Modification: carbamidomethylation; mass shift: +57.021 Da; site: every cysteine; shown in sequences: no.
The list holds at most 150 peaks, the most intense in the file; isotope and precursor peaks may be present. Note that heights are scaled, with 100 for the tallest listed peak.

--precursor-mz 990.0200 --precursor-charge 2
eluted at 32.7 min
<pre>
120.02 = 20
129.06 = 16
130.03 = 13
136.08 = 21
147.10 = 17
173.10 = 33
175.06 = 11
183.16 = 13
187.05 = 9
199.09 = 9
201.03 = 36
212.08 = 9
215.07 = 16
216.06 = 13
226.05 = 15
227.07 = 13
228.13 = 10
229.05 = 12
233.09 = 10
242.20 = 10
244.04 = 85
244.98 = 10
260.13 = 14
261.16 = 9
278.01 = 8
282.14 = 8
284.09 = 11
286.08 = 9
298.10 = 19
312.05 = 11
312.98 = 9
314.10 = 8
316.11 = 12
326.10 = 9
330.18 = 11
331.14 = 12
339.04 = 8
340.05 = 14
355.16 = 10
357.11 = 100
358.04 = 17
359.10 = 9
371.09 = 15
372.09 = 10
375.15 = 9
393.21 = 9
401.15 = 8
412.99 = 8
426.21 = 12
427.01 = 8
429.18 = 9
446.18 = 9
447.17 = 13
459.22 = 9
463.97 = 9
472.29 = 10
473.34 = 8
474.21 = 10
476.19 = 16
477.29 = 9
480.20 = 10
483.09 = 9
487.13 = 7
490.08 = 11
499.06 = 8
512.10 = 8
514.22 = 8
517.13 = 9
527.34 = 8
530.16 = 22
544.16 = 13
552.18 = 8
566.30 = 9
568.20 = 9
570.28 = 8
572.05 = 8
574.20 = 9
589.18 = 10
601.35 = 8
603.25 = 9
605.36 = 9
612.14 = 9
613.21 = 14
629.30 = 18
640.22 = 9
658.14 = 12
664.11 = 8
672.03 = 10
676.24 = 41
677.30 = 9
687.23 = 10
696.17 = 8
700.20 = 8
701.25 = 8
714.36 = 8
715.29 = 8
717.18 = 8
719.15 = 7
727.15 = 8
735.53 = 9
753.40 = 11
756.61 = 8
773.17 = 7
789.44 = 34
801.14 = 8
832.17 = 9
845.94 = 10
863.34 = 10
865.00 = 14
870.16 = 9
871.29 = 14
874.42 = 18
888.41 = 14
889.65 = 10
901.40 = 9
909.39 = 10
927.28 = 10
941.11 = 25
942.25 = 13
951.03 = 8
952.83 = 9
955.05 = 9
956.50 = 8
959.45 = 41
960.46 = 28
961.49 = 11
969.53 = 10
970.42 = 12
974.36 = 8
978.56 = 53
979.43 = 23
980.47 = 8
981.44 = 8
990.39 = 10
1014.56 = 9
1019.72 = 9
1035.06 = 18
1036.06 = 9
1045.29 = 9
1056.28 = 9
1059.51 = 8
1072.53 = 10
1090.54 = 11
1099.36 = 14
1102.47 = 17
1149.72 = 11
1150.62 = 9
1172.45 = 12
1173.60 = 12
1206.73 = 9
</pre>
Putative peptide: NELFSSENVAVISLTDIK
Conf.: confident, 99%
Other contenders: -
Molecular formula: C87H143N21O31
Calculated mass: 1978.0259 Da
Explained intensity: 27%
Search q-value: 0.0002
Stretches of unproven order: N1-E2, F4-V9, S13-L14
Interpreted peaks:
* 357.11 = b3
* 244.04 = b2
* 959.45 = y9
* 676.24 = y6
* 789.44 = y7
* 960.46 = y9 M+1
* 120.02 = Imm-F
* 147.10 = y1
* 358.04 = b3 M+1
* 476.19 = y4
* 129.06 = y1-H2O
* 226.05 = b2-H2O
* 340.05 = b3-NH3
* 260.13 = y2
* 888.41 = y8
* 375.15 = y3
* 574.20 = b5-NH3
* 677.30 = y6 M+1
* 459.22 = y4-NH3
* 339.04 = b3-H2O
* 487.13 = b4-NH3

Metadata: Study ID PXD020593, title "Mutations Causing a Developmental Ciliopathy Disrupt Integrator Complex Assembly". The study's record names Drosophila melanogaster and Homo sapiens. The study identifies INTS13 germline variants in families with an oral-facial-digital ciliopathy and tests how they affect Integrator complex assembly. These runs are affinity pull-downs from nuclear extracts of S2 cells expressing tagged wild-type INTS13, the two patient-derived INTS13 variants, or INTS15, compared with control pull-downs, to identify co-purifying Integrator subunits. Digestion protease: trypsin. The instrument used was Orbitrap Fusion. Expect fragment mass errors of up to 0.5 m/z.